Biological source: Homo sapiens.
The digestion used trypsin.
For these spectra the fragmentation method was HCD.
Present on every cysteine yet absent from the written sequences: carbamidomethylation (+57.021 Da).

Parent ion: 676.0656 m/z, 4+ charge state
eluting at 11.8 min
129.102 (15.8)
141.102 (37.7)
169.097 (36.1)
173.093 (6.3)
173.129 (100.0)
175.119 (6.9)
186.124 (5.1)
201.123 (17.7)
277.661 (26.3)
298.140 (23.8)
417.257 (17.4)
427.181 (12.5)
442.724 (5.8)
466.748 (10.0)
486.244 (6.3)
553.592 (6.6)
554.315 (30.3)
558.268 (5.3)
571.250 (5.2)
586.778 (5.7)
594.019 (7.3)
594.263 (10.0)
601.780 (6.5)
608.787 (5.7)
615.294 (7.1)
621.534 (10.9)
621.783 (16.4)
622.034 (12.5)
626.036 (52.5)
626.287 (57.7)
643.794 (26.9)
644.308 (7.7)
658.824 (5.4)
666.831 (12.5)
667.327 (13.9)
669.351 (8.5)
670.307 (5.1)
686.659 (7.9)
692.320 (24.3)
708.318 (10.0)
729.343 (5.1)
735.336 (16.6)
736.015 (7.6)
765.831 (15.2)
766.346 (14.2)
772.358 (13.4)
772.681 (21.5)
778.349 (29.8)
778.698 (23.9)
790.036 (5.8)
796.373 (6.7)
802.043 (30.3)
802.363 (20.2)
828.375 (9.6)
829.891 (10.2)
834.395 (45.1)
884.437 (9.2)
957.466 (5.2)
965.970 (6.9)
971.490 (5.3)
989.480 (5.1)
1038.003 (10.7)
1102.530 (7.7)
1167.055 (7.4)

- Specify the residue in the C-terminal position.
  Residue: lysine (K).

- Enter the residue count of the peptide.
  28 residues.

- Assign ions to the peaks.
  y1-H2O at 129.102; int(PA-CO) at 141.102; int(PA) at 169.097; a2 at 173.129; int(GK) at 186.124; b2 at 201.123; y5 2+ at 277.661; int(PAE) at 298.140; y4 at 417.257; y8 2+ at 442.724; y9 2+ at 486.244; y17 3+ at 553.592; y5 at 554.315; y11 2+ at 558.268; y12 2+ at 586.778; y25 4+ at 601.780; y13 2+ at 615.294; y26 4+ at 626.036; y26 4+ M+1 at 626.287; y14 2+ at 643.794; y20 3+ at 644.308; y6 at 669.351; y22 3+ at 692.320; y15 2+ at 708.318; y23 3+ at 735.336; y16 2+ at 765.831; y24 3+ at 778.349; y25 3+ at 802.043; y17 2+ at 829.891; y26 3+ at 834.395; y8 at 884.437; y20 2+ at 965.970; y9 at 971.490; y22 2+ at 1038.003

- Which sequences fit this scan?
  SLPAEEGSSGKKDEGGGGSSSQDHGGRK
How sure: 99%